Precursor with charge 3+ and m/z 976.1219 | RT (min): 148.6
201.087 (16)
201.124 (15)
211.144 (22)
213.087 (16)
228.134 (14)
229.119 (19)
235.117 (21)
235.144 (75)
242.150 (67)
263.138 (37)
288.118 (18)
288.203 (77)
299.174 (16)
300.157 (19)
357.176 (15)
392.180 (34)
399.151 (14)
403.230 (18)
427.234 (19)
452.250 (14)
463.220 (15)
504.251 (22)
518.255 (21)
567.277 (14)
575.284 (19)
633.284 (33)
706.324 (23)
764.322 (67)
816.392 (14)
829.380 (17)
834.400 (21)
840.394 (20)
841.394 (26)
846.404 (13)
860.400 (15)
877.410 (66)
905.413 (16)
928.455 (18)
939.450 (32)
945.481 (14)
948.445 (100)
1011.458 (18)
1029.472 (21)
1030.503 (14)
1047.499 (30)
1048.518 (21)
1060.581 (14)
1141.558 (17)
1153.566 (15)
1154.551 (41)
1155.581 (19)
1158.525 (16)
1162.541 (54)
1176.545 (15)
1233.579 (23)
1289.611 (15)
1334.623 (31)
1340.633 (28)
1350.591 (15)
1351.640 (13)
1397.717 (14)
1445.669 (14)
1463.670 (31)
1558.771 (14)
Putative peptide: ADIGFAMGAAGTDTAIETADVALMDDDLR
Confidence in the match: very strong, 99%
Molecular formula: C122H196N32O47S2 | Precursor error: +2.3 ppm | Explained intensity: 49% | Bond coverage: 19 of 28 | Stretches of unproven order: A1-I3, G8-A10, G11-A15, L28-R29
Fragment assignments: 201.12 = int DI-CO, 229.12 = int DI, 288.12 = int DTA, 288.20 = y2, 300.16 = b3, 357.18 = b4, 403.23 = y3, 504.25 = b5, 518.26 = y4, 575.28 = b6, 633.28 = y5, 706.32 = b7, 764.32 = y6, 877.41 = y7, 905.41 = b10, 948.45 = y8, 1011.46 = y19++, 1030.50 = y9-NH3, 1047.50 = y9, 1162.54 = y10, 1176.55 = y23++, 1233.58 = y11, 1334.62 = y12, 1350.59 = b15, 1445.67 = b16-H2O, 1463.67 = b16

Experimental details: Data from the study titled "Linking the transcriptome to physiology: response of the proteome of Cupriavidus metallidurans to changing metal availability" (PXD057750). The sample under study is from Cupriavidus metallidurans CH34. Proteins were proteolysed with trypsin. For these measurements the instrument was Orbitrap Exploris 480 and fragmentation was done by HCD.